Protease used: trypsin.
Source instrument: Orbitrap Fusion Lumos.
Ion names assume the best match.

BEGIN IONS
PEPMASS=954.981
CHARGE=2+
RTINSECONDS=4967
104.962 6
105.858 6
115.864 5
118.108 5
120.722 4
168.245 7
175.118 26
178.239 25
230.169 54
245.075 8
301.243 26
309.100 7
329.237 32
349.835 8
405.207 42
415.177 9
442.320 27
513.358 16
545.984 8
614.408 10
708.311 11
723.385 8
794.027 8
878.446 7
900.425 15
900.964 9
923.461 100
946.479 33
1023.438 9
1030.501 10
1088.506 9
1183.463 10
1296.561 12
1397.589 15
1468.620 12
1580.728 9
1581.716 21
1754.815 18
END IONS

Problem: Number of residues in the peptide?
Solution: Residue count: 15.

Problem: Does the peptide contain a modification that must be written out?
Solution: Yes, it has a TMT 6/10/11-plex tag on the N-terminus and carbamidomethylation on C6.

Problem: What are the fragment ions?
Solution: 175.118 y1, 230.169 whole tag, 301.243 a1, 329.237 b1, 405.207 y3, 442.320 b2, 513.358 b3, 614.408 b4, 708.311 y6, 1580.728 y14

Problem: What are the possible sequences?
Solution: [TMT6plex]-VLATLC[Carbamidomethyl]GQESTDTER (firm)